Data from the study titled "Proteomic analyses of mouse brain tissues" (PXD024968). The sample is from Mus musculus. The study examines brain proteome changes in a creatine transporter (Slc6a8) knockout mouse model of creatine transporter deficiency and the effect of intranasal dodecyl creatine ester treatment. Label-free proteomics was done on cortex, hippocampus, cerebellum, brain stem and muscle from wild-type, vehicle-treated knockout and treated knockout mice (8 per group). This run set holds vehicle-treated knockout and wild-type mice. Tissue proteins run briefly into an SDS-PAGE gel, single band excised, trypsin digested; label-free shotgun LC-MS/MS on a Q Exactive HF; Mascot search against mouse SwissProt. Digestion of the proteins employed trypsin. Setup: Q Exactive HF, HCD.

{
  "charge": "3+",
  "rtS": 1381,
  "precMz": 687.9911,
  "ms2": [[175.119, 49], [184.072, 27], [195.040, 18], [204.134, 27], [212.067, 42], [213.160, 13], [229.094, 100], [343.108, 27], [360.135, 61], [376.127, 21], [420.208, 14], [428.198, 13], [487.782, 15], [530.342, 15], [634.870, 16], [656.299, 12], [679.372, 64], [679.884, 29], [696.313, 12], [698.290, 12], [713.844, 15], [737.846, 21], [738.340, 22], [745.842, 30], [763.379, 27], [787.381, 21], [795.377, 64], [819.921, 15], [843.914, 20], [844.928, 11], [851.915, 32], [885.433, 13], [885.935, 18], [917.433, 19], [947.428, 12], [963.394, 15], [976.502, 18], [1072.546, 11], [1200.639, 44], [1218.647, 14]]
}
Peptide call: NNMIVVQGDKHQMM(+15.99)SEGK
Certainty: about even, 55%
Also possible: NNMIVVQGDKHQM(+15.99)MSEGK [about even, 45%]
The peaks do not settle the modification site.
Protein: Titin (Ttn, A2ASS6) | Residues: 14736-14753 | Observed mass: 2060.951 Da
Labelled peaks for the leading candidate:
204.134	y2
420.208	y4
698.290	y6
963.394	y8
696.313	y12++
745.842	y13++
795.377	y14++
851.915	y15++
917.433	y16++
229.094	b2
360.135	b3
713.844	y13-CH4SO++
763.379	y14-CH4SO++
819.921	y15-CH4SO++
885.433	y16-CH4SO++
212.067	b2-NH3
343.108	b3-NH3
213.160	IV internal
885.935	y16-CH4SO++ iso1
Probably mixed in: RMSLVEEGAVKR, 2+, precursor 687.88. Ions: y1 175.119, y5 530.342, b10 1072.546, b11 1200.639, y11 1218.647